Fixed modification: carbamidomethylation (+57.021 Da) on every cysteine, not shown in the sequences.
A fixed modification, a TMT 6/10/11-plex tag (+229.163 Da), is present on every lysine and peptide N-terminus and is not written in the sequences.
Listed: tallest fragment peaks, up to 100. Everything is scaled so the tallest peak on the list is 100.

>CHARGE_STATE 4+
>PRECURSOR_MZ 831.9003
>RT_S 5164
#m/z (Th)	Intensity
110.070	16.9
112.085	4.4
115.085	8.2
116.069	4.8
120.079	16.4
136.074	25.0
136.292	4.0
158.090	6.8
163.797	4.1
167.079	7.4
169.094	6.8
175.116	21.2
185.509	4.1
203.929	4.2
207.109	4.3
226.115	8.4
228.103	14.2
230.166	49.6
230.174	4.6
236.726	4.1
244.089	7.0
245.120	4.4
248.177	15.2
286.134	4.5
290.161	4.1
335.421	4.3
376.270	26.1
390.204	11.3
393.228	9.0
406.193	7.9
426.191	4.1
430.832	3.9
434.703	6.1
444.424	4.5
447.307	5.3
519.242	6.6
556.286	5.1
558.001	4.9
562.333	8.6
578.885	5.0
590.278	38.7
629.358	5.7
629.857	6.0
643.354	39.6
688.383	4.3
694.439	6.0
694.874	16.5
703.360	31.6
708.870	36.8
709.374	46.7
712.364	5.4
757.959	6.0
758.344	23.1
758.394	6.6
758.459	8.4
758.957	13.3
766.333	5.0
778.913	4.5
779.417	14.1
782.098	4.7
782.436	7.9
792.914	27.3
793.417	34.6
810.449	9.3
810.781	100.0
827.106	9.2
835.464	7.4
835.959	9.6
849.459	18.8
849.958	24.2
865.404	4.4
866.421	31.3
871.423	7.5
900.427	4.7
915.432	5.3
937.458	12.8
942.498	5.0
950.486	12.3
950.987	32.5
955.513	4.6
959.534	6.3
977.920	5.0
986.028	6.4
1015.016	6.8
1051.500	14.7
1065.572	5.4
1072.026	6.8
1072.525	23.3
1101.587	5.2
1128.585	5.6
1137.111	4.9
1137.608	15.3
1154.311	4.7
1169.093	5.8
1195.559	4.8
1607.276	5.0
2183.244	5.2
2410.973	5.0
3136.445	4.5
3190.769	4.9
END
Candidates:
* YYSDIGKMPAISDQDMNAYLAEQSR, probability 0.99
Modifications: only the fixed ones; Elemental formula: C139[13C]8H228N34[15N]2O47S2; Theoretical neutral mass: 3323.6208 Da; Matched intensity: 46%; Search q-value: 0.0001; Protein's organism: Mus musculus
Identified fragments:
y1 175.116
y3 390.204
y4 519.242
y5 590.278
y6 703.360
y7 866.421
y8 937.458
y9 1051.500
b1 393.228
b2 556.286
b4 758.344
b5 871.423
b7++ 643.354
b8++ 708.870
b10++ 792.914
b11++ 849.459
b13++ 950.486
b15++ 1072.026
y1-NH3 158.090
y2-NH3 245.120
internal DIG 286.134
immonium R-NH3 112.085
immonium Y 136.074
cleaved tag 230.166
b8++ iso1 709.374
b10++ iso1 793.417
b11++ iso1 849.958

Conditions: The material is from Mus musculus. Sample conditions: run type: fraction series; material: striatum; mixed conditions: vehicle + L-dopa and sitagliptin + L-dopa; fraction: fraction 01. The sample was digested using trypsin. Precursors were fragmented using HCD; instrument: Orbitrap Exploris 240.